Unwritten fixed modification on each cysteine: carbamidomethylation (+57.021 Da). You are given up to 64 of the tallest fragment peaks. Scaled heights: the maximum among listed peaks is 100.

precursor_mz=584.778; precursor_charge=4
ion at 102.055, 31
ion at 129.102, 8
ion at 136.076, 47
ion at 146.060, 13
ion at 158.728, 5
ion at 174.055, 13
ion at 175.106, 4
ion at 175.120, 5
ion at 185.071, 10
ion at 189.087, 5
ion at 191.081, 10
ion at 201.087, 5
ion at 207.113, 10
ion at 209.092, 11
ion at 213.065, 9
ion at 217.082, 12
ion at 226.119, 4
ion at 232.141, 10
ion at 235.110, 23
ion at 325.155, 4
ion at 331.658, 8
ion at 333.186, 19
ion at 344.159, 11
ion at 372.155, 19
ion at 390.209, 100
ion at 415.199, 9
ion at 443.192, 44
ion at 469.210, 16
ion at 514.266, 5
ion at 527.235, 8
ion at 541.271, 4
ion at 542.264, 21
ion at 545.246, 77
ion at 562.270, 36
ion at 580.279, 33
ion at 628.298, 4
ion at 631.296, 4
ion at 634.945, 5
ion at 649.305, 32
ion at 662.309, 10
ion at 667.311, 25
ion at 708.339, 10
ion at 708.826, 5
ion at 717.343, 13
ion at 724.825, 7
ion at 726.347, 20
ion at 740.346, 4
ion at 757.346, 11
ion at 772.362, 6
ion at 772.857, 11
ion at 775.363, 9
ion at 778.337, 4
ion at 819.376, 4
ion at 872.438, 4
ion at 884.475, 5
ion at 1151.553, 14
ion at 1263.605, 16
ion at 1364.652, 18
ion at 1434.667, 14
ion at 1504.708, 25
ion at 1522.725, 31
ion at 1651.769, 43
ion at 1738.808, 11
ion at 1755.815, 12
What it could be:
#1 QPYAVSELAGHQTSAESW[Trp->Kynurenin]GTGR, probability 40%
Annotated peaks:
ion at 102.055, 31 imm(E)
ion at 129.102, 8 unassigned
ion at 136.076, 47 imm(Y)
ion at 146.060, 13 unassigned
ion at 158.728, 5 unassigned
ion at 174.055, 13 unassigned
ion at 175.106, 4 unassigned
ion at 175.120, 5 y1+
ion at 185.071, 10 unassigned
ion at 189.087, 5 TS internal
ion at 191.081, 10 unassigned
ion at 201.087, 5 AE internal
ion at 207.113, 10 unassigned
ion at 209.092, 11 b2-NH3+
ion at 213.065, 9 unassigned
ion at 217.082, 12 SE internal
ion at 226.119, 4 b2+
ion at 232.141, 10 y2+
ion at 235.110, 23 unassigned
ion at 325.155, 4 y6-H2O++
ion at 331.658, 8 unassigned
ion at 333.186, 19 y3+
ion at 344.159, 11 unassigned
ion at 372.155, 19 b3-NH3+
ion at 390.209, 100 y4+
ion at 415.199, 9 unassigned
ion at 443.192, 44 b4-NH3+
ion at 469.210, 16 y9-NH3++
ion at 514.266, 5 unassigned
ion at 527.235, 8 unassigned
ion at 541.271, 4 b5-H2O+
ion at 542.264, 21 b5-NH3+
ion at 545.246, 77 unassigned
ion at 562.270, 36 y5-H2O+
ion at 580.279, 33 y5+
ion at 628.298, 4 b6-H2O+
ion at 631.296, 4 unassigned
ion at 634.945, 5 unassigned
ion at 649.305, 32 y6-H2O+
ion at 662.309, 10 unassigned
ion at 667.311, 25 y6+
ion at 708.339, 10 unassigned
ion at 708.826, 5 unassigned
ion at 717.343, 13 unassigned
ion at 724.825, 7 y14++
ion at 726.347, 20 b14-H2O++
ion at 740.346, 4 unassigned
ion at 757.346, 11 b7-H2O+
ion at 772.362, 6 y15-H2O++
ion at 772.857, 11 y15-NH3++
ion at 775.363, 9 b7+
ion at 778.337, 4 y7-H2O+
ion at 819.376, 4 unassigned
ion at 872.438, 4 unassigned
ion at 884.475, 5 unassigned
ion at 1151.553, 14 unassigned
ion at 1263.605, 16 b12-H2O+
ion at 1364.652, 18 b13-H2O+
ion at 1434.667, 14 unassigned
ion at 1504.708, 25 unassigned
ion at 1522.725, 31 b15-H2O+
ion at 1651.769, 43 b16-H2O+
ion at 1738.808, 11 b17-H2O+
ion at 1755.815, 12 unassigned

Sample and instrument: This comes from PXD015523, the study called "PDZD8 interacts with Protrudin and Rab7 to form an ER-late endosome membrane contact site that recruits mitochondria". In terms of species, the sample is from Homo sapiens. DSP-crosslinked HCT116 lysates; antibody pull-down on protein G magnetic beads, on-column trypsin digestion, C18 StageTips; 50 cm PepMap column, 140 min gradient, Q Exactive Plus, data-dependent top-10 HCD; MaxQuant/Andromeda peak lists. Experimental condition: strain: HCT116; material: cells; treatment: DSP crosslinking; extract: immunoprecipitation, on-bead tryptic digest. For digestion, trypsin was used. MS/MS acquired on Q Exactive Plus. These are deconvoluted peaks, so an ion of higher charge, the precursor included, can appear at its 1+ m/z.